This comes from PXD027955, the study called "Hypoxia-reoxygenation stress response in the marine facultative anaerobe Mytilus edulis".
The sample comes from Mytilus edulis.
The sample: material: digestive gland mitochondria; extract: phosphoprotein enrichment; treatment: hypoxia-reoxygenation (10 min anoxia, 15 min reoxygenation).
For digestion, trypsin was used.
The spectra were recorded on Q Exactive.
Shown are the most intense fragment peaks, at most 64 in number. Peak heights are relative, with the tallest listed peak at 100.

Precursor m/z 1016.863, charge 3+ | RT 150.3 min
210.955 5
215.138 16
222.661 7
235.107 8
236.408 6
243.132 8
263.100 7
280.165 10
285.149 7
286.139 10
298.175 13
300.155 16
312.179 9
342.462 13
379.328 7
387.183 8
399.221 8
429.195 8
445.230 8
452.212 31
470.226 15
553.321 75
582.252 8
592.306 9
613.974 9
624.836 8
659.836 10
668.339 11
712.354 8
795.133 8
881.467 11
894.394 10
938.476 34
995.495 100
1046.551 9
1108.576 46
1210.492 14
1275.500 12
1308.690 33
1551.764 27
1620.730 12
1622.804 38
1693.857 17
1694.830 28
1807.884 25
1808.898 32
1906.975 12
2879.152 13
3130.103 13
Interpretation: GDITTLEIDAIVNAANESLLGGGGVDGAIHR
Match confidence: 99%
Formula: C129H214N38O47
Intensity explained: 67%
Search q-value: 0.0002
Measured neutral mass: 3047.567 Da
Order taken from the database: G1-I3, T5-I11, N16-E17, S18-L19, G23-V25, G27-I29, H30-R31
Fragment matches: 215.138 is IT internal | 243.132 is LE internal | 286.139 is b3 | 300.155 is IDA internal | 312.179 is y2 | 387.183 is b4 | 399.221 is DAIV internal | 429.195 is EIDA internal | 470.226 is b5-H2O | 553.321 is y5 | 668.339 is y6 | 712.354 is b7-H2O | 881.467 is y9 | 938.476 is y10 | 995.495 is y11 | 1108.576 is y12 | 1308.690 is y14 | 1551.764 is y16 | 1622.804 is y17 | 1693.857 is y18 | 1807.884 is y19 | 1808.898 is y19 isotope | 1906.975 is y20